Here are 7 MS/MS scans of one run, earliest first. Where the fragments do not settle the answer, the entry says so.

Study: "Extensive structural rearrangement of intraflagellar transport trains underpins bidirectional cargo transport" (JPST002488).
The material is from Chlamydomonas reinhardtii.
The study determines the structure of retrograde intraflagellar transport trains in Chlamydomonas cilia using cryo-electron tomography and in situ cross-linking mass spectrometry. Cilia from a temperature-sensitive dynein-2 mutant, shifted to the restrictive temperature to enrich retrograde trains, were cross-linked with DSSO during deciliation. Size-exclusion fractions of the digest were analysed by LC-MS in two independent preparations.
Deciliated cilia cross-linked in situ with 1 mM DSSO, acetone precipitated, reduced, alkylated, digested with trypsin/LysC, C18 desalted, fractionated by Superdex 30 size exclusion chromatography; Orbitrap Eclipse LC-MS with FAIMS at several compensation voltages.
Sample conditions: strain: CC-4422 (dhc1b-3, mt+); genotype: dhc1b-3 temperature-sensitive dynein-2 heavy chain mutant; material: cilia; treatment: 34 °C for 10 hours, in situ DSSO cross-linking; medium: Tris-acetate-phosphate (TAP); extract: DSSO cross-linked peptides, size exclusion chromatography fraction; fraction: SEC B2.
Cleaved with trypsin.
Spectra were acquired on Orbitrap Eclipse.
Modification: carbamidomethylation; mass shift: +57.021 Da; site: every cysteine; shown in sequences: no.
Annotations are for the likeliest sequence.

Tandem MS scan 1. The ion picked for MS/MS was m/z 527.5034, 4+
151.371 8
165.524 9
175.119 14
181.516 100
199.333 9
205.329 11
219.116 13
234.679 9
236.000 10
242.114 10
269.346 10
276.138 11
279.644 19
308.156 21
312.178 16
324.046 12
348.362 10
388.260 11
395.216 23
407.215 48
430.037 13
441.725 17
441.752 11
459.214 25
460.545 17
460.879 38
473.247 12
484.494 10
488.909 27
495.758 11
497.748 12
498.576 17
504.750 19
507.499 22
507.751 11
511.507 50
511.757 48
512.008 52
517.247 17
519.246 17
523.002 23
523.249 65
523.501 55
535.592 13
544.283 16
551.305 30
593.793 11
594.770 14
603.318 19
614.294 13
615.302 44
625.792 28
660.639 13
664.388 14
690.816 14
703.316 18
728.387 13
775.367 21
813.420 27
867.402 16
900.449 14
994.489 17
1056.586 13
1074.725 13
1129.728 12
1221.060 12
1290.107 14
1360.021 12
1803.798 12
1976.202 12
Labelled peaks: 175.119 y1 +R, 312.178 y2 +H, 459.214 y3 +M[Oxidation], 279.644 y4++ +V, 615.302 y5 +G, 308.156 y5++, 728.387 y6 +L, 994.489 y8 +HE, 497.748 y8++, 703.316 y11++ +NHC, 276.138 b2 +KM[Oxidation], 603.318 b5 +VEV, 625.792 b10++, 460.545 b11+++ +E, 775.367 b13++ +LG, 517.247 b13+++, 395.216 y3-CH4SO, 551.305 y5-CH4SO, 664.388 y6-CH4SO, 511.507 precursor-CH4SO++++, 523.002 precursor-H2O++++, 523.249 precursor-NH3++++, 511.757 precursor-CH4SO++++ isotope, 512.008 precursor-CH4SO++++ 2nd isotope, 523.501 precursor-NH3++++ isotope
Best match: KM[Oxidation]VEVVNHCHELGVM[Oxidation]HR, near certain, 98%
Theoretical neutral mass: 2105.9921 Da
Share of listed intensity explained: 48%
Protein match: Calcium-dependent protein kinase (CrCDPK1, A8IHF4)
Stretches of unproven order: K1-M2, V3-V5, N7-C9

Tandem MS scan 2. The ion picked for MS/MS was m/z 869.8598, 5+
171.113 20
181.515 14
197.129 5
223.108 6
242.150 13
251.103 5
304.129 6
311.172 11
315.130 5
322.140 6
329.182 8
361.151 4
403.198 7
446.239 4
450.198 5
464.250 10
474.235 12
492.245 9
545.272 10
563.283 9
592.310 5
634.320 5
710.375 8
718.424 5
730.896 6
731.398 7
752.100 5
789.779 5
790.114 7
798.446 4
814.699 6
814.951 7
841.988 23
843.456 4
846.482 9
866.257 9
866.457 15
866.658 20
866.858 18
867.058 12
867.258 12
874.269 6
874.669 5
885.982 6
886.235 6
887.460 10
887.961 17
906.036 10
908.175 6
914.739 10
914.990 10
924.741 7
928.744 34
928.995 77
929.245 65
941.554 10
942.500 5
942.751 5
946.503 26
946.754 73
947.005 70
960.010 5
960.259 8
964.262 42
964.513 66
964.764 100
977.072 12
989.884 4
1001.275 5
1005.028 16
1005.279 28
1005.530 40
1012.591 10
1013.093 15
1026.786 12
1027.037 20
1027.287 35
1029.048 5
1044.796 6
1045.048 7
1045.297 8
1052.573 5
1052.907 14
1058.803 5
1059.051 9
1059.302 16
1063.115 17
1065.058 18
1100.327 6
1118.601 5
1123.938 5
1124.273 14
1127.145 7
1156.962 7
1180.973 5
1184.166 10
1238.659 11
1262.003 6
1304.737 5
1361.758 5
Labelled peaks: none
Best match: no reliable match

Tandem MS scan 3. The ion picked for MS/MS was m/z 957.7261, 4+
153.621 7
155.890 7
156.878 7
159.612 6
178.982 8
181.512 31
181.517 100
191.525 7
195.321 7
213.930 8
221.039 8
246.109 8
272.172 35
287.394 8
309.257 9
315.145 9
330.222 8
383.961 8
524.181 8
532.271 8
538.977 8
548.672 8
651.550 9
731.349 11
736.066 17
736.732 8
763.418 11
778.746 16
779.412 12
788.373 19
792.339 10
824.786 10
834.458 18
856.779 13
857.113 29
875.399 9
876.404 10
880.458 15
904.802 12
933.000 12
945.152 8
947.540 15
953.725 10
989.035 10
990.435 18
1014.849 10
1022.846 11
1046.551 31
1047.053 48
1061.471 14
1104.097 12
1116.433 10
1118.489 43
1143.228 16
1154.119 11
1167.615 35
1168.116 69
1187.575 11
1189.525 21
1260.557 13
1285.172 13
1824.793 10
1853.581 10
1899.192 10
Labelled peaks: 272.172 y2 +PR, 731.349 y6, 788.373 y7 +G, 875.399 y8 +S, 990.435 y9 +D, 1061.471 y10 +A, 1118.489 y11 +G, 1189.525 y12 +A, 1260.557 y13 +A, 989.035 b19++, 1046.551 b20++ +D, 1167.615 b22++ +LE, 778.746 b22+++, 856.779 b24+++ +YA, 880.458 b25+++ +A, 857.113 b24+++ isotope, 1047.053 b20++ isotope, 1168.116 b22++ isotope
Best match: SNRVEVASALNPGRPMLALDLEYAAAGADSGAEQMPR, very likely, 90%
Theoretical neutral mass: 3826.8731 Da
Share of listed intensity explained: 44%
Protein match: Cleavage/polyadenylation specificity factor A subunit N-terminal domain-containing protein (CHLRE_14g623150v5, A0A2K3CY40)
Stretches of unproven order: S1-L19, L21-E22, Y23-A24, A32-M35, P36-R37

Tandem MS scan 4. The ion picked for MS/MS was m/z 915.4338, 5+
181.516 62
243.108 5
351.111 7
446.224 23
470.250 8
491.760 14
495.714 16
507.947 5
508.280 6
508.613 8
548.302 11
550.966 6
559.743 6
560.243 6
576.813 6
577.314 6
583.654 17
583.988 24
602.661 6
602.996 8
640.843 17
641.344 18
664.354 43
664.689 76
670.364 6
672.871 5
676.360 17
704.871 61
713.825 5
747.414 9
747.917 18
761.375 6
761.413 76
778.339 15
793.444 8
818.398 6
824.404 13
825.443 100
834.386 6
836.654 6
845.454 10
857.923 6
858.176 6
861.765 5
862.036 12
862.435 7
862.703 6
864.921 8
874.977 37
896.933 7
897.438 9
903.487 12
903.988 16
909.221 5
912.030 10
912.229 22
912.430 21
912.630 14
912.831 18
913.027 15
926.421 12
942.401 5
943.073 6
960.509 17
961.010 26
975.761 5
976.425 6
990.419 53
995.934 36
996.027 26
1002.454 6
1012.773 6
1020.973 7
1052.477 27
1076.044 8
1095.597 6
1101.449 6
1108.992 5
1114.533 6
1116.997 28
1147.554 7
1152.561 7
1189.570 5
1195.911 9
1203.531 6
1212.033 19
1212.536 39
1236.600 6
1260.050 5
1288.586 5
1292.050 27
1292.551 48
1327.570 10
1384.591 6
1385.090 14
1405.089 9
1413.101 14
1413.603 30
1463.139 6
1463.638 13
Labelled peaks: 747.414 y7, 896.933 y16++, 1147.554 y20++, 670.364 b7, 1189.570 y11-NH3, 912.430 b16-NH3++, 912.030 precursor-NH3^5, 897.438 y16++ isotope, 912.229 precursor-NH3^5 isotope
Best match: ALQAASQTWQRSMM[Oxidation]YASKSHQELMEQIESTTQELGSVSER, long shot, 10%; ALQAASQTWQRSM[Oxidation]MYASKSHQELMEQIESTTQELGSVSER, long shot, 10%; TAAIEAAVRDVLRANPDAALVDTEEGDDDDGLGTASTVALDMDDV, long shot, 5%; ALQAASQTWQRSMMYASKSHQELM[Oxidation]EQIESTTQELGSVSER, long shot, 5%; anything else, likely, 70%

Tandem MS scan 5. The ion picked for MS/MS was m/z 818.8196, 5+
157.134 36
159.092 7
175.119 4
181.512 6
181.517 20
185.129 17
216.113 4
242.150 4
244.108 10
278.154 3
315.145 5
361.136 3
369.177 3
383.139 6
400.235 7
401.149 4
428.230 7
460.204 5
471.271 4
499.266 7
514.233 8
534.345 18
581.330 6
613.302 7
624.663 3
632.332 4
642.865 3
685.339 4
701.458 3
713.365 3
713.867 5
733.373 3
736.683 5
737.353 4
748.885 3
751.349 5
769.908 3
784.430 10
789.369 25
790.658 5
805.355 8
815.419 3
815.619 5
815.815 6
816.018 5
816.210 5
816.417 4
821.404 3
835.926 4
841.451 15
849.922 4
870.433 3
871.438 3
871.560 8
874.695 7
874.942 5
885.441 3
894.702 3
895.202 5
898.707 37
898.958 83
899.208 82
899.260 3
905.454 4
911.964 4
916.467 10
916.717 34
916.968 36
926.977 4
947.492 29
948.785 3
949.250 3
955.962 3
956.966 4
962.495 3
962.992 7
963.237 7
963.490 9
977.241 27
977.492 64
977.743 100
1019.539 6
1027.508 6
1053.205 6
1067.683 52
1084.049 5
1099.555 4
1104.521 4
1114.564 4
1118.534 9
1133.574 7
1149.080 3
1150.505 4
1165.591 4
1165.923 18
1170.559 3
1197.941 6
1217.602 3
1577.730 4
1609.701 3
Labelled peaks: 175.119 y1 +R, 642.865 y13++, 784.430 y15++ +PW, 841.451 y16++ +N, 898.958 y17++ +D, 947.492 y18++ +P, 1027.508 y19++ +C, 685.339 y19+++, 1084.049 y20++ +L, 1165.591 y33+++, 1197.941 y34+++ +P, 185.129 b2 +AL, 242.150 b3 +G, 428.230 b4 +W, 499.266 b5 +A, 748.885 b15++, 962.495 b19++, 157.134 a2, 400.235 a4, 471.271 a5, 815.419 precursor-NH3^5, 315.145 int. GWA, 159.092 imm. W, 815.619 precursor-NH3^5 isotope, 815.815 precursor-NH3^5 2nd isotope, 816.018 precursor-NH3^5 3rd isotope, 962.992 b19++ isotope, 963.490 b19++ 2nd isotope
Best match: ALGWAPPGPHELGRGDAIQLCPDNPWLRPVAGTAAAAMR, very likely, 85%; anything else, long shot, 15%
Theoretical neutral mass: 4089.0578 Da
Share of listed intensity explained: 28%
Protein match: Uncharacterized protein (CHLRE_01g034500v5, A0A2K3E742)
Stretches of unproven order: A1-L2, P7-G15, D16-Q19, P25-W26, L27-M38

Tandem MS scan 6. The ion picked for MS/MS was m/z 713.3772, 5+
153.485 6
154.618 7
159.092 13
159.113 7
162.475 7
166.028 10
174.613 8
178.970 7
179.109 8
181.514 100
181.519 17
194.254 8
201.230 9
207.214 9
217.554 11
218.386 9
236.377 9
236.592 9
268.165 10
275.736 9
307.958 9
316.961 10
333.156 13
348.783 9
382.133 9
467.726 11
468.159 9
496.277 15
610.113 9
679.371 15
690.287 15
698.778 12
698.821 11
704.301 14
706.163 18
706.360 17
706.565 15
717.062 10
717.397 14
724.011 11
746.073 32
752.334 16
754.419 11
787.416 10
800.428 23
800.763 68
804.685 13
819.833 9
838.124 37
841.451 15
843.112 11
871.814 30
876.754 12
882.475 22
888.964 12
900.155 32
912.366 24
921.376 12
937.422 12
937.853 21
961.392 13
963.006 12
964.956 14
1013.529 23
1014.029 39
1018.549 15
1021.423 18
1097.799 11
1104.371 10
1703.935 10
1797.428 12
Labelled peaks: 754.419 y7, 882.475 y8 +Q, 1018.549 y18++, 679.371 y18+++, 717.062 y19+++ +I, 746.073 y20+++ +S, 800.428 y21+++ +Y, 838.124 y22+++ +L, 900.155 y24+++ +SV, 937.853 y25+++ +L, 333.156 b3 +NAF, 752.334 b7, 159.092 imm. W, 717.397 y19+++ isotope
Best match: NAFQSGFLSVLYSIGSKPLEIWDKQVSNGHIK, very likely, 85%; anything else, long shot, 15%
Theoretical neutral mass: 3561.8620 Da
Share of listed intensity explained: 24%
Protein match: Cilia- and flagella-associated protein 20 (CFAP20, A8IU92)
Stretches of unproven order: N1-F3, Q4-F7, S9-V10, G15-K24, V26-K32

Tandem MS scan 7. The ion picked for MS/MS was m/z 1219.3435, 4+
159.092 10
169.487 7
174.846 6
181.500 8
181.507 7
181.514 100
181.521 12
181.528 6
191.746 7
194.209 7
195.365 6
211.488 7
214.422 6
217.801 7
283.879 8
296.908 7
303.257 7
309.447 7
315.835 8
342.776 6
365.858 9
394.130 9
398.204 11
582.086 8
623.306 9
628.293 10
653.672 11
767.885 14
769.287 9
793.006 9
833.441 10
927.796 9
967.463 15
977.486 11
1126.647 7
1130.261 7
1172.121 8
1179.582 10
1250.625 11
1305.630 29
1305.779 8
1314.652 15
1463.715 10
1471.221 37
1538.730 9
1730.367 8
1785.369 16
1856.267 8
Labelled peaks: none
Best match: no peptide assigned